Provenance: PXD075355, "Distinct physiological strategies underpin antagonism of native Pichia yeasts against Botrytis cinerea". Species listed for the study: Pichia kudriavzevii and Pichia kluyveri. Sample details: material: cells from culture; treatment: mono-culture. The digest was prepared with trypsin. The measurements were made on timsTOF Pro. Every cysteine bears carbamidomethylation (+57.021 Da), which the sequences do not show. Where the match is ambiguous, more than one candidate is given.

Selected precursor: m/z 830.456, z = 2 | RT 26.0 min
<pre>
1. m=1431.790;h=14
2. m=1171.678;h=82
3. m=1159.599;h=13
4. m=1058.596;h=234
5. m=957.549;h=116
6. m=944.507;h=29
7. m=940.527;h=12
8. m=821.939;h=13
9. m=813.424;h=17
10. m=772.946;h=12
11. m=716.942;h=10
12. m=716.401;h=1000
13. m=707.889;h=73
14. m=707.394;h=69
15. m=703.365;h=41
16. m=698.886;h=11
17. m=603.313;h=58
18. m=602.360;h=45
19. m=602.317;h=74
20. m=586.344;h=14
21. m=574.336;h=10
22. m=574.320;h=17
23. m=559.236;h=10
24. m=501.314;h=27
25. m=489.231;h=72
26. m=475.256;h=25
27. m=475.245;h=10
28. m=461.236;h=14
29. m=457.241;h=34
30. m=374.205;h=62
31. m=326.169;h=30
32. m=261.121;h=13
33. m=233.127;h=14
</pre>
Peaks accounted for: [(233.127, "int PY-CO"), (261.121, "int PY"), (326.169, "b3"), (374.205, "int IPY"), (457.241, "int TQLN"), (461.236, "a4"), (475.256, "int PYLT"), (489.231, "b4"), (501.314, "y4"), (574.320, "a5"), (586.344, "y10(2+)"), (602.317, "b5"), (602.360, "y5"), (603.313, "int PYLTQ"), (703.365, "b6"), (707.394, "y12-H2O(2+)"), (707.889, "y12-NH3(2+)"), (716.401, "y6"), (772.946, "y13(2+)"), (813.424, "b7-H2O"), (821.939, "prec-NH3(2+)"), (940.527, "y8-NH3"), (944.507, "b8"), (957.549, "y8"), (1058.596, "y9"), (1159.599, "b10"), (1171.678, "y10"), (1431.790, "y12")]
Sequence: DIPYLTQLNTNVLR - very high
PTMs: none
Elemental formula: C74H122N20O23
Intensity explained: 98%
Bonds covered: 9 of 13
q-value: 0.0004
Source protein: 1,3-beta-glucanosyltransferase (DAPK24_008890, A0AAV5R0Y8)
Residues whose order the peaks leave open: Q7-L8, N11-R14